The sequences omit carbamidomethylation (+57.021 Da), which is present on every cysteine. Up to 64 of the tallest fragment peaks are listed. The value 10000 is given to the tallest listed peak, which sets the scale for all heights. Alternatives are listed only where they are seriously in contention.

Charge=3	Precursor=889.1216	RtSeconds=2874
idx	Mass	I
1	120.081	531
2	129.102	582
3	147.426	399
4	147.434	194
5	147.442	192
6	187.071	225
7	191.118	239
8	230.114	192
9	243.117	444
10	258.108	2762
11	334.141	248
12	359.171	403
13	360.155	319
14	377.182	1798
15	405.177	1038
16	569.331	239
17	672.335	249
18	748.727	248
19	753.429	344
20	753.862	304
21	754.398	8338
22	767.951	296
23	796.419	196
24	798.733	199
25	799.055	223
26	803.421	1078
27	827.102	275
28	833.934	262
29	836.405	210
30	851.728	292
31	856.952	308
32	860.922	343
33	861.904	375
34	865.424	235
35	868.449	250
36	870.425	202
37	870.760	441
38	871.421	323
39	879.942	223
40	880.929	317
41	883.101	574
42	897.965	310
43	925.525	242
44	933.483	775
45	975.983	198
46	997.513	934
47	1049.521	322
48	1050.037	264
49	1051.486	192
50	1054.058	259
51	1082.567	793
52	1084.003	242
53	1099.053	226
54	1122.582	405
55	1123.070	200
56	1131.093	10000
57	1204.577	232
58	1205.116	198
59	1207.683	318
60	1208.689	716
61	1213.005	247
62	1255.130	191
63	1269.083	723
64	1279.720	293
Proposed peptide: ADAFPGLQAQLEAQHWLELERSR
Match confidence: 0.90
Could also be: none
Mods: none | Formula: C118H181N35O36 | Error: +0.8 ppm | Intensity explained: 50% | Bonds covered: 9 of 22 | Observed mass: 2664.343 Da | Order not shown by the fragments: A1-D2, L11-R23
Fragment assignments: 833.934 is y13(2+), 897.965 is y14(2+), 933.483 is y15(2+), 997.513 is y16(2+), 1054.058 is y17(2+), 1082.567 is y18(2+), 1131.093 is y19(2+), 803.421 is y20(3+), 827.102 is y21(3+), 187.071 is b2, 258.108 is b3, 405.177 is b4, 672.335 is b7, 1122.582 is y19-17(2+), 230.114 is a3, 377.182 is a4, 334.141 is int. DAF, 120.081 is F immonium

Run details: Conditions of this sample: run type: standard. Fragmentation | HCD. Material: synthetic peptides.